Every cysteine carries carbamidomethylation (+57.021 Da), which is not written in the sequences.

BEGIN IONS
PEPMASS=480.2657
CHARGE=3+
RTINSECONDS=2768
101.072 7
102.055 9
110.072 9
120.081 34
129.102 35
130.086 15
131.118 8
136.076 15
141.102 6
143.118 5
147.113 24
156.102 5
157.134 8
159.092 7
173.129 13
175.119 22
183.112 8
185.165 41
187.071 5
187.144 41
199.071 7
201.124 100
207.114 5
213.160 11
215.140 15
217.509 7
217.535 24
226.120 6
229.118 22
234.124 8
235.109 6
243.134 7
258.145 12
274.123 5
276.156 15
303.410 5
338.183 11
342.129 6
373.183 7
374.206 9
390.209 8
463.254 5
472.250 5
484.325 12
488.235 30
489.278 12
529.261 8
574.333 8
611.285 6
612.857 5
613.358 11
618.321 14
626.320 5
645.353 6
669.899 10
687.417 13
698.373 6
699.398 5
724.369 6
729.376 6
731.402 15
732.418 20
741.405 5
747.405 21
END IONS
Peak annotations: a(2) 185.17 | y(1)-H2O 129.10 | y(4) 488.24 | y(1) 147.11 | y(2) 276.16 | y(1)-NH3 130.09 | y(2)-H2O 258.15 | b(2) 213.16 | imm(E) 102.06 | y(6) 698.37
Interpretation: LVDIKGDPIPN(+0.98)EK
Probability: 0.85
Other candidates: something unlisted (prob. 0.15)
Modifications: deamidation on N11; Monoisotopic mass: 1437.7715 Da; Error: +2.6 ppm; Matched intensity: 23%; Cleavages seen: 5 of 12; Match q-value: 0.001

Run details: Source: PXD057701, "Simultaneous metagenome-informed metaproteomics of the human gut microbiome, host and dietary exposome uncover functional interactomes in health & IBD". Species listed for the study: Homo sapiens and Mus musculus. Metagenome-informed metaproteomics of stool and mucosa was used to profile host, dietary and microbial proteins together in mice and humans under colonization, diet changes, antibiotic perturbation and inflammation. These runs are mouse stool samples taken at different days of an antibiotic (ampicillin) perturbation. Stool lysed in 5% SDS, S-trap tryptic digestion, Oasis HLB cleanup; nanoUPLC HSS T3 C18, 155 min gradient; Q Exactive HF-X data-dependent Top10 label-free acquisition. Proteins were proteolysed with trypsin. Frag. method: HCD.